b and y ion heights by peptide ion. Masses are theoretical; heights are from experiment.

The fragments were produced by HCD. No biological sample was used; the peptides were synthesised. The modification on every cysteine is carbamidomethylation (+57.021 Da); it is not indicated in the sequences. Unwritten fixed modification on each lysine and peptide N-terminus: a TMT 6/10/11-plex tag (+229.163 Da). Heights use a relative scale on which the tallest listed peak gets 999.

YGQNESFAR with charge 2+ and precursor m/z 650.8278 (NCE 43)
{175.119, 999} <y1>
{246.156, 130} <y2>
{393.234, 430} <b1>
{450.255, 270} <b2>
{480.257, 490} <y4>
{578.314, 400} <b3>
{609.299, 70} <y5>
{692.357, 390} <b4>
{723.342, 90} <y6>
{821.399, 320} <b5>
{851.401, 40} <y7>
{908.422, 529} <y8>
{1055.500, 50} <b7>

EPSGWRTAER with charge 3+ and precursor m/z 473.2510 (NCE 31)
{175.119, 999} <y1>
{238.627, 10} <y4^2+>
{304.162, 70} <y2>
{316.677, 30} <y5^2+>
{359.213, 859} <b1>
{375.199, 210} <y3>
{409.717, 40} <y6^2+>
{438.228, 60} <y7^2+>
{456.266, 70} <b2>
{471.753, 140} <b6^2+>
{476.246, 500} <y4>
{481.744, 50} <y8^2+>

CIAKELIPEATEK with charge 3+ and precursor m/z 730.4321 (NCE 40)
{376.276, 500} <y1>
{390.201, 200} <b1>
{452.253, 30} <y6^2+>
{466.294, 90} <b4^2+>
{503.285, 110} <b2>
{505.318, 140} <y2>
{530.815, 999} <b5^2+>
{574.322, 100} <b3>
{587.357, 749} <b6^2+>
{606.366, 160} <y3>
{643.899, 230} <b7^2+>
{677.403, 240} <y4>
{692.425, 10} <b8^2+>
{756.947, 40} <b9^2+>
{792.465, 20} <b10^2+>
{806.446, 120} <y5>
{808.487, 10} <y10^2+>
{844.006, 30} <y11^2+>
{900.548, 20} <y12^2+>
{903.498, 829} <y6>
{907.510, 20} <b12^2+>
{931.580, 60} <b4>
{1016.583, 230} <y7>
{1060.623, 160} <b5>
{1129.667, 110} <y8>
{1173.707, 110} <b6>
{1286.791, 60} <b7>

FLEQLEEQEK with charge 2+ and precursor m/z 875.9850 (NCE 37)
{376.276, 699} <y1>
{377.239, 999} <b1>
{490.323, 529} <b2>
{505.318, 330} <y2>
{619.365, 759} <b3>
{633.377, 390} <y3>
{747.424, 699} <b4>
{762.419, 360} <y4>
{860.508, 330} <b5>
{891.462, 330} <y5>
{989.551, 340} <b6>
{1004.546, 260} <y6>
{1118.593, 240} <b7>
{1132.605, 170} <y7>
{1246.652, 130} <b8>
{1261.647, 180} <y8>
{1374.731, 170} <y9>
{1375.694, 170} <b9>

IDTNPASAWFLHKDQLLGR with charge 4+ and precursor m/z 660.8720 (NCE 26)
{175.119, 40} <y1>
{232.140, 20} <y2>
{343.254, 30} <b1>
{345.224, 20} <y3>
{399.242, 40} <y8^3+>
{436.936, 20} <y9^3+>
{458.281, 90} <b2>
{485.959, 30} <y10^3+>
{529.830, 80} <y7^2+>
{547.986, 30} <y11^3+>
{559.329, 120} <b3>
{571.665, 20} <y12^3+>
{586.367, 120} <y5>
{598.359, 250} <y8^2+>
{600.675, 40} <y13^3+>
{647.365, 10} <b13^3+>
{654.901, 210} <y9^2+>
{656.705, 20} <y15^3+>
{673.372, 999} <b4>
{701.394, 60} <y6>
{728.435, 280} <y10^2+>
{770.425, 10} <b5>
{821.475, 230} <y11^2+>
{841.462, 50} <b6>
{856.994, 120} <y12^2+>
{900.510, 420} <y13^2+>
{928.494, 50} <b7>
{936.028, 70} <y14^2+>
{984.555, 50} <y15^2+>
{999.531, 110} <b8>
{1058.652, 20} <y7>
{1185.610, 10} <b9>
{1195.711, 20} <y8>
{1308.795, 10} <y9>

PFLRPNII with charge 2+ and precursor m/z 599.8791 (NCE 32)
{132.102, 40} <y1>
{245.186, 80} <y2>
{372.242, 100} <b4^2+>
{420.768, 130} <b5^2+>
{456.282, 160} <y4>
{477.790, 999} <b6^2+>
{534.332, 729} <b7^2+>
{743.477, 220} <b4>
{954.572, 310} <b6>
{1067.656, 30} <b7>

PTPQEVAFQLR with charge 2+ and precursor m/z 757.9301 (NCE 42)
{175.119, 999} <y1>
{288.203, 190} <y2>
{327.223, 30} <b1>
{416.262, 120} <y3>
{428.271, 789} <b2>
{563.330, 120} <y4>
{634.367, 160} <y5>
{653.382, 270} <b4>
{733.436, 320} <y6>
{782.425, 709} <b5>
{862.478, 110} <y7>
{881.493, 230} <b6>
{952.530, 240} <b7>
{990.537, 30} <y8>
{1087.589, 410} <y9>
{1099.599, 60} <b8>
{1188.637, 30} <y10>
{1227.657, 30} <b9>